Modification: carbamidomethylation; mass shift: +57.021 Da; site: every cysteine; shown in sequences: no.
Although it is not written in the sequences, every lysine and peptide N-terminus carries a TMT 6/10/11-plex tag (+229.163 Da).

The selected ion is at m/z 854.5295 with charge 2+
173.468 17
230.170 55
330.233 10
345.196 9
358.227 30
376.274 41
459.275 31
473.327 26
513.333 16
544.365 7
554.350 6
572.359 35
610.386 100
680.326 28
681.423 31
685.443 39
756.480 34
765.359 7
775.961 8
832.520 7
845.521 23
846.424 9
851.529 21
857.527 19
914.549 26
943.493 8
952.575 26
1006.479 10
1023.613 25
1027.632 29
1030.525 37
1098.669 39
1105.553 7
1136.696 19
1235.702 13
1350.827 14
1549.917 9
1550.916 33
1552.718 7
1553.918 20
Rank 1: QTILATGIAPHK
ID confidence: near certain, 99%
Modifications: only the fixed ones | Formula: C72[13C]8H136N18[15N]2O20 | Calculated mass: 1707.0449 Da | Error: -0.3 ppm | Explained intensity: 73% | Cleavages seen: 11 of 11 | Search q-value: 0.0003 | Protein match: Catalase-peroxidase (katG, G0SFS6) | Position in protein: 448-459
Assigned peaks:
230.170  tag ion
330.233  a1+
358.227  b1+
376.274  y1+
459.275  b2+
513.333  y2+
544.365  a3+
554.350  b3-H2O+
572.359  b3+
610.386  y3+
681.423  y4+
685.443  b4+
756.480  b5+
845.521  precursor-H2O++
851.529  y6+
857.527  b6+
914.549  b7+
952.575  y7+
1023.613  y8+
1027.632  b8+
1098.669  b9+
1136.696  y9+
1350.827  y11+
Looks chimeric with: GMFDSPAAVQQSSR/2 at m/z 855.43, with b4+ 680.326, y9+ 943.493, b8+ 1006.479, y10+ 1030.525, b9+ 1105.553

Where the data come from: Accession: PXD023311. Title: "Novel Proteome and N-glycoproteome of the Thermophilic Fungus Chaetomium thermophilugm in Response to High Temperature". Material from Thermochaetoides thermophila was analysed. Recorded for this sample: strain: CGMCC 3.17990; material: mycelium; medium: CCM medium; time: 3 days growth; temperature: 30, 50 and 55 °C mixed in one TMT set; fraction: 7. Digested with trypsin. Mass spectrometer: Q Exactive Plus. Fragmentation method: HCD.